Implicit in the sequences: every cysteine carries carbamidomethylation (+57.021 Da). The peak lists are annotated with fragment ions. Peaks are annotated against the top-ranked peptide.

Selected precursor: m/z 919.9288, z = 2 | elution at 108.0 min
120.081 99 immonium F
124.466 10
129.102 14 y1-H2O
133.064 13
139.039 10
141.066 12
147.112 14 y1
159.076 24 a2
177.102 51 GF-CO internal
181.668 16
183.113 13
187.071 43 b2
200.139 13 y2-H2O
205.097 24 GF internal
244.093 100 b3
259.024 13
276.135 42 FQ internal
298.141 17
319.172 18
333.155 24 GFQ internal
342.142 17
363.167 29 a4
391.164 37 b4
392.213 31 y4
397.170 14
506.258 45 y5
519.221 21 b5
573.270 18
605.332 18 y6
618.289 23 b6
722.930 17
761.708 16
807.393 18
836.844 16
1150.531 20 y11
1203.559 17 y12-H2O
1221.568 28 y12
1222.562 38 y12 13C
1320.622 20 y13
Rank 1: DAGFQVADQTNSVNSSAK
Confidence: 0.99
Elemental formula: C75H119N23O31; Monoisotopic mass: 1837.8442 Da; Error: -0.6 ppm; Backbone bonds with an ion: 10 of 17; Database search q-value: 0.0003

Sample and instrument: Taxonomy: Mycobacterium tuberculosis H37Rv. The study uses induction of the ribosome-stalling toxin VapC4 in Mycobacterium tuberculosis to find newly synthesized proteins and help annotate open reading frames. A vapC4 expression plasmid was induced (or not) with anhydrotetracycline in a parental strain and a vapBC4 deletion strain, and nascent proteins were labelled and enriched. Enzyme: trypsin. Spectra were acquired on Orbitrap Eclipse.